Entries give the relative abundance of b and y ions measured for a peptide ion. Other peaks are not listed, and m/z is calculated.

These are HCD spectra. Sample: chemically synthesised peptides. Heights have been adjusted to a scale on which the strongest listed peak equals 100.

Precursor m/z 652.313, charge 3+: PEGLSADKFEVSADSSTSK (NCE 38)
284.124 100 b3 | 782.353 93 y8 | 227.103 87 b2 | 509.257 69 y5 | 234.145 52 y2 | 881.421 46 y9
335.193 37 y3 | 147.113 35 y1 | 695.321 34 y7 | 1010.464 33 y10 | 670.304 32 b7 | 624.284 32 y6
422.225 31 y4 | 1157.532 31 y11 | 397.208 24 b4 | 484.240 10 b5 | 473.237 9 b9++ | 798.399 9 b8
555.277 9 b6 | 643.317 7 y12++ | 864.918 7 y17++ | 1285.627 7 y12 | 779.865 7 y15++ | 1074.510 7 b10
929.439 6 y18++ | 1400.654 6 y13 | 537.759 5 b10++ | 836.407 3 y16++ | 1173.579 3 b11 | 736.349 3 y14++
666.328 2 b13++

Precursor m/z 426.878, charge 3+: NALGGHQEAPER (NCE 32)
490.731 100 y9++ | 729.353 93 y6 | 601.294 73 y5 | 401.214 67 y3 | 472.251 64 y4 | 433.709 63 y7++
547.273 47 y10++ | 175.119 41 y1 | 186.087 36 b2 | 462.220 20 y8++ | 299.171 11 b3 | 980.454 10 y9
201.111 9 y3++ | 582.791 8 y11++ | 304.162 5 y2 | 923.433 4 y8 | 552.757 3 b11++ | 866.411 2 y7
404.191 2 b8++ | 236.629 2 y4++

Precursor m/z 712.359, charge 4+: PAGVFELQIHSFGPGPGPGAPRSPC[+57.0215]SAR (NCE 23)
841.417 100 y24+++ | 893.447 84 y26+++ | 877.923 40 y18++ | 917.126 40 y27+++ | 325.187 38 b4 | 760.873 34 y16++
732.362 33 y15++ | 169.097 32 b2 | 834.407 24 y17++ | 226.119 20 b3 | 792.394 18 y23+++ | 631.304 17 y19+++
946.453 17 y19++ | 749.380 16 y22+++ | 546.795 12 b10++ | 590.311 12 b11++ | 692.356 11 b13++ | 655.325 10 y13++
874.440 9 y25+++ | 711.685 8 y21+++ | 472.255 8 b5 | 601.298 6 b6 | 1002.995 5 y20++ | 955.525 5 b9
668.999 5 y20+++ | 663.846 5 b12++ | 488.577 5 y15+++ | 1067.024 4 y21++ | 714.382 4 b7 | 769.394 4 b15++
683.836 4 y14++ | 867.760 3 b26+++ | 175.119 3 y1 | 507.584 3 y16+++ | 437.219 2 y13+++ | 578.288 1 y11++
606.799 1 y12++ | 740.883 1 b14++ | 846.431 1 b17++ | 1092.584 1 b10

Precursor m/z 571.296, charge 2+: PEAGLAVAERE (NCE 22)
227.103 100 b2 | 915.489 75 y9 | 674.347 75 y6 | 603.310 53 y5 | 298.140 48 b3 | 504.241 48 y4
468.245 47 b5 | 539.282 36 b6 | 497.769 28 b10++ | 844.452 28 y8 | 638.351 22 b7 | 355.161 17 b4
1044.532 14 y10 | 787.431 11 y7 | 433.204 11 y3 | 304.162 9 y2 | 709.388 6 b8 | 522.770 3 y10++
838.430 3 b9 | 458.248 2 y9++ | 148.060 1 y1 | 994.532 1 b10

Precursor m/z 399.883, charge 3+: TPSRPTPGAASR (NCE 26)
548.797 100 y11++ | 500.270 73 y10++ | 279.653 37 y6++ | 461.247 29 y5 | 558.299 21 y6 | 640.341 12 b6
320.674 11 b6++ | 333.188 9 y3 | 404.225 9 y4 | 539.294 8 b5 | 270.150 8 b5++ | 199.108 6 b2
456.754 5 y9++ | 756.400 4 y8 | 442.241 3 b4 | 262.151 3 y2 | 397.711 3 b8++ | 175.119 2 y1
433.230 2 b9++ | 202.616 2 y4++ | 794.416 1 b8 | 221.624 1 b4++ | 378.704 1 y8++ | 369.201 1 b7++
167.098 1 y3++

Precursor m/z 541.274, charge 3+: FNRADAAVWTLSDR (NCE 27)
591.310 100 y5 | 746.358 92 b7 | 845.426 87 b8 | 777.389 81 y6 | 490.262 60 y4 | 377.178 39 y3
737.873 28 y13++ | 389.198 16 y6++ | 675.321 13 b6 | 175.119 13 y1 | 373.683 11 b7++ | 604.284 8 b5
516.257 8 b9++ | 1031.506 7 b9 | 876.457 6 y7 | 423.217 5 b8++ | 290.146 4 y2 | 296.158 4 y5++
338.164 3 b6++ | 418.220 2 b3 | 1132.553 1 b10 | 302.646 1 b5++ | 438.732 1 y7++ | 245.635 1 y4++
489.257 1 b4 | 947.495 1 y8 | 245.132 1 b4++ | 262.119 1 b2

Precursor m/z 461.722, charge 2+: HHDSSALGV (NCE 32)
635.253 100 b6 | 175.108 83 y2 | 118.086 41 y1 | 275.125 36 b2 | 748.337 30 b7 | 805.359 19 b8
564.216 17 b5 | 390.152 9 b3 | 318.130 8 b6++ | 288.192 7 y3 | 477.184 7 b4 | 282.612 6 b5++
403.183 4 b8++ | 374.672 2 b7++ | 239.096 2 b4++

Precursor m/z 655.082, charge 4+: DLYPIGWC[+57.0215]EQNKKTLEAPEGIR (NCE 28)
742.716 100 y19+++ | 797.070 25 y20+++ | 229.118 19 b2 | 672.670 14 y17+++ | 1008.502 12 y17++ | 710.365 10 y18+++
571.320 8 y5 | 286.164 5 y5++ | 392.182 5 b3 | 642.357 4 y6 | 886.952 4 y15++ | 771.400 4 y7
985.531 4 y9 | 806.936 3 y14++ | 175.119 3 y1 | 345.224 2 y3 | 884.484 2 y8 | 1065.044 2 y18++
602.318 2 b5 | 742.415 2 y13++ | 979.991 1 y16++ | 653.663 1 y16+++ | 474.267 1 y4 | 489.234 1 b4
591.637 1 y15+++ | 321.682 1 y6++ | 1113.570 1 y19++

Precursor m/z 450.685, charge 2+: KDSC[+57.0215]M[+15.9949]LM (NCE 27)
638.227 100 b5 | 150.058 88 y1 | 751.311 63 b6 | 491.192 44 b4 | 319.617 30 b5++ | 263.142 26 y2
410.178 14 y3 | 244.129 6 b2 | 246.100 5 b4++ | 331.161 3 b3 | 376.159 1 b6++

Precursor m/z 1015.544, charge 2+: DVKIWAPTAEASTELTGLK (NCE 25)
1317.690 100 y13 | 713.398 97 b6 | 456.282 80 b4 | 642.361 47 b5 | 1388.727 36 y14 | 958.030 33 y18++
908.496 30 y17++ | 343.198 28 b3 | 1574.806 12 y15 | 1048.552 8 y10 | 919.509 7 y9 | 418.266 6 y4
659.348 5 y13++ | 848.472 5 y8 | 317.218 4 y3 | 1119.589 4 y11 | 982.536 4 b9 | 531.350 4 y5
942.491 4 b18++ | 147.113 4 y1 | 1111.578 3 b10 | 1182.615 3 b11 | 1220.637 3 y12 | 694.867 3 y14++
660.393 2 y6 | 810.451 2 b7 | 260.197 1 y2

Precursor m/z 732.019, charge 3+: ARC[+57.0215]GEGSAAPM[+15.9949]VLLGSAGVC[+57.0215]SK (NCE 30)
860.368 100 b9 | 765.356 95 y8 | 878.440 53 y9 | 552.732 46 b11++ | 602.266 35 b12++ | 394.175 30 y3
667.844 28 y13++ | 991.524 21 y10 | 550.265 20 y5 | 708.334 19 y7 | 789.331 18 b8 | 479.214 16 b10++
658.808 15 b13++ | 621.302 14 y6 | 1090.593 12 y11 | 395.169 10 b8++ | 1104.456 9 b11 | 1203.525 8 b12
234.145 7 y2 | 430.688 6 b9++ | 147.113 6 y1 | 493.244 6 y4 | 718.294 5 b7 | 1316.609 4 b13
574.240 4 b5 | 715.350 4 b14++ | 1334.681 3 y13 | 1237.628 2 y12 | 631.262 2 b6 | 743.861 2 b15++
316.134 2 b6++ | 359.650 1 b7++ | 439.724 1 y9++ | 228.146 1 b2

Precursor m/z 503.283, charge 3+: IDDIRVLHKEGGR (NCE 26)
697.879 100 y12++ | 546.299 71 y5 | 545.822 71 b9++ | 418.204 64 y4 | 640.365 45 y11++ | 273.653 41 y5++
582.852 39 y10++ | 481.775 31 b8++ | 342.183 30 y6++ | 825.483 20 b7 | 289.162 19 y3 | 229.118 15 b2
962.542 14 b8 | 610.343 12 b10++ | 683.358 10 y6 | 526.310 9 y9++ | 712.399 7 b6 | 175.119 6 y1
344.145 5 b3 | 398.725 4 y7++ | 356.703 4 b6++ | 448.259 3 y8++ | 613.330 3 b5 | 667.365 3 b12++
413.245 2 b7++ | 232.140 1 y2